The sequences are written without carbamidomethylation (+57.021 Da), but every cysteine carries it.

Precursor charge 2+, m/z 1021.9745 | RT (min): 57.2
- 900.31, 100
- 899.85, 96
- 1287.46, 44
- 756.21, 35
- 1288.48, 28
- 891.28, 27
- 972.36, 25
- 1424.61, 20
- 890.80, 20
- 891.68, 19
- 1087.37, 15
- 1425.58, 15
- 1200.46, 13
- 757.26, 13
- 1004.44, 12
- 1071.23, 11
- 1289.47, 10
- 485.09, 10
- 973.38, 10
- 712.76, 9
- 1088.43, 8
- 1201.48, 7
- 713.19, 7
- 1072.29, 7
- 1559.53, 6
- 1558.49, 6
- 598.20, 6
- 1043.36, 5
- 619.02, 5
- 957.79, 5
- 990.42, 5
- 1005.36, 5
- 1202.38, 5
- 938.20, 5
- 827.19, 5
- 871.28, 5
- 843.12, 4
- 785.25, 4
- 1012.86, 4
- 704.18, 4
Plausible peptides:
1. (+42.01)-SDPNYHSLDTDSAIGGPVR - 99%
Chemical formula: C86H131N25O33
Theoretical neutral mass: 2041.9341 Da
Share of listed intensity explained: 68%
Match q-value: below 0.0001
Neutral mass: 2041.934 Da
Order taken from the database: P3-Y5, D11-A13, G15-R19
Fragment assignments:
- 900.31, 100 [y17++]
- 899.85, 96 [none]
- 1287.46, 44 [y13+]
- 756.21, 35 [y8+ or b6+]
- 1288.48, 28 [y13+ isotope]
- 891.28, 27 [none]
- 972.36, 25 [y10+]
- 1424.61, 20 [y14+]
- 890.80, 20 [y17-H2O++]
- 891.68, 19 [none]
- 1087.37, 15 [y11+]
- 1425.58, 15 [y14+ isotope]
- 1200.46, 13 [y12+]
- 757.26, 13 [none]
- 1004.44, 12 [none]
- 1071.23, 11 [b9+]
- 1289.47, 10 [none]
- 485.09, 10 [y5+]
- 973.38, 10 [y10+ isotope]
- 712.76, 9 [y14++]
- 1088.43, 8 [y11+ isotope]
- 1201.48, 7 [y12+ isotope]
- 713.19, 7 [none]
- 1072.29, 7 [b9+ isotope]
- 1559.53, 6 [b14+ isotope]
- 1558.49, 6 [b14+]
- 598.20, 6 [y6+]
- 1043.36, 5 [a9+]
- 619.02, 5 [b5+]
- 957.79, 5 [y18++]
- 990.42, 5 [none]
- 1005.36, 5 [none]
- 1202.38, 5 [none]
- 938.20, 5 [b8-H2O+]
- 827.19, 5 [none]
- 871.28, 5 [y9+]
- 843.12, 4 [b7+]
- 785.25, 4 [y15-H2O++]
- 1012.86, 4 [p-H2O++]
- 704.18, 4 [none]

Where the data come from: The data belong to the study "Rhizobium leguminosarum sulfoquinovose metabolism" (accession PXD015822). The sample was obtained from Rhizobium cf. leguminosarum. The sample: material: whole cell lysate; treatment: sulfoquinovose. The protease here was trypsin. Peptides were fragmented with CID and the spectra were recorded on LTQ Orbitrap Elite. MS2 resolution: low (0.5 m/z tolerance).